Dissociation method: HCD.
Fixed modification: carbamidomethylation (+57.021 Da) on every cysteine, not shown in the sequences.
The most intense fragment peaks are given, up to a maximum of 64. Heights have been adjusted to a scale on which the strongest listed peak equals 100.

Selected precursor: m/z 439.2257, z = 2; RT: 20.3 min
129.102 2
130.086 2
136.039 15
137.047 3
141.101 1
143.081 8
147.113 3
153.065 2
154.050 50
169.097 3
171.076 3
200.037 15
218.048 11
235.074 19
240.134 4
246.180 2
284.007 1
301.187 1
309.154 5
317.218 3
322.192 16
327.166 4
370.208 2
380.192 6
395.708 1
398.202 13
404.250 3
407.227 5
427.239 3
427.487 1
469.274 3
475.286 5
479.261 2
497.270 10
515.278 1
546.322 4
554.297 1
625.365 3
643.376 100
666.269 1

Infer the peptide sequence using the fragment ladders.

Precursor record: m/z 439.2257 | charge 2+ | neutral mass 876.437 Da.

y series (read from the C-terminus; start 19.018, water plus a proton):
y1 147.113: +128.095 = K
y2 246.180: +99.067 = V
y3 317.218: +71.038 = A
y4 404.250: +87.032 = S
y5 475.286: +71.036 = A
y6 546.322: +71.036 = A
y7 643.376: +97.054 = P
The last y ion falls 234.07 short of MH+, which corresponds to a gap that could be M(+15.99) + S

The steps fix [gap 234.07]PAASAVK, where a mass stands for residues that they leave open.

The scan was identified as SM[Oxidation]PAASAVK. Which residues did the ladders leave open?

234.07: SM[Oxidation], 234.067 by calculation
Total: 876.438 Da calculated, 876.437 Da from the precursor.

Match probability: 99%
Annotation:
- y1 +K, 147.113
- y2 +V, 246.180
- y3 +A, 317.218
- y4 +S, 404.250
- y5 +A, 475.286
- y6 +A, 546.322
- y7 +P, 643.376
- y7^2, 322.192
- y8^2 +M[Oxidation], 395.708
- b2 +SM[Oxidation], 235.074
- y1-H2O, 129.102
- y1-NH3, 130.086
- y7-H2O, 625.365
- b2-CH4SO, 171.076
- precursor-CH4SO^2, 407.227
- int. PA-CO, 141.101
- int. AA, 143.081
- int. PA, 169.097
- int. PAA, 240.134
- int. PAAS, 327.166
- int. PAASA, 398.202
- int. PAASAV, 497.270